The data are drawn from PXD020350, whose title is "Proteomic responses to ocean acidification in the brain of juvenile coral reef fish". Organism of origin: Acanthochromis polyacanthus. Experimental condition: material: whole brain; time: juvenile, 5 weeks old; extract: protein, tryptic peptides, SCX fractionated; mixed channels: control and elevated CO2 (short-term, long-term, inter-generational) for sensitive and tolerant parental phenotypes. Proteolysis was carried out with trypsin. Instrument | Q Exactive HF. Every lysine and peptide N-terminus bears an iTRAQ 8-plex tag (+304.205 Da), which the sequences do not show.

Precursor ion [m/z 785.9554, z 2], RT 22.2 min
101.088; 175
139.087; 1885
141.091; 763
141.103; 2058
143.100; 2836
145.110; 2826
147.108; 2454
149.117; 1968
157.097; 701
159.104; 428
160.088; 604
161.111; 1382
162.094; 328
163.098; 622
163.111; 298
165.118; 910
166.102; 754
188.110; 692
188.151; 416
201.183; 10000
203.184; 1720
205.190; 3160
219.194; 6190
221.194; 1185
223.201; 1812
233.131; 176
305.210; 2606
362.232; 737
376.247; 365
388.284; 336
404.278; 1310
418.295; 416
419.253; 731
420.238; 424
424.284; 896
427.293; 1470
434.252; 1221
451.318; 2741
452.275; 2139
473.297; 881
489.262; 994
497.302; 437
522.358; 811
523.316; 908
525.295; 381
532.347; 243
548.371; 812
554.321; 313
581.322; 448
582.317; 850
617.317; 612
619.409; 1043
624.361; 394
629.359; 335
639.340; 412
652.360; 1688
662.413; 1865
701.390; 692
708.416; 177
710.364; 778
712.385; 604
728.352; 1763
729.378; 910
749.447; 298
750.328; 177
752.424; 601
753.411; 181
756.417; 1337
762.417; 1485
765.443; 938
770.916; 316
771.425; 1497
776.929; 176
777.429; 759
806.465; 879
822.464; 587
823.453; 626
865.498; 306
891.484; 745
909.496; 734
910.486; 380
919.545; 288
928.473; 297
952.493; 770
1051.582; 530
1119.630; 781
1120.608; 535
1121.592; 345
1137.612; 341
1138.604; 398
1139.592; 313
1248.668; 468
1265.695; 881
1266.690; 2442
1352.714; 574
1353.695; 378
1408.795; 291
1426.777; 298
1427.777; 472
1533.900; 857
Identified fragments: y1 +K = 451.318; y3 +PN = 662.413; y4 +S = 749.447; y5 +G = 806.465; y6 +L = 919.545; y8 +AE = 1119.630; b1 +F = 452.275; b2 +A = 523.316; b3 +E = 652.360; b4 +L = 765.443; b5 +G = 822.464; b6 +S = 909.496; b6-H2O = 891.484; a1 = 424.284; a3 = 624.361; intact tag = 305.210
Rank 1: FAELGSPNK (confidence 99%)
Modified residues: only the fixed ones; Calculated mass: 1569.8976 Da; Matched intensity: 18%; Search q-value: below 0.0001; Protein: Cytosolic non-specific dipeptidase (A0A3Q1FCL3); Location: 365-373; Organism: Acanthochromis polyacanthus; Measured neutral mass: 1569.896 Da; Stretches of unproven order: P7-N8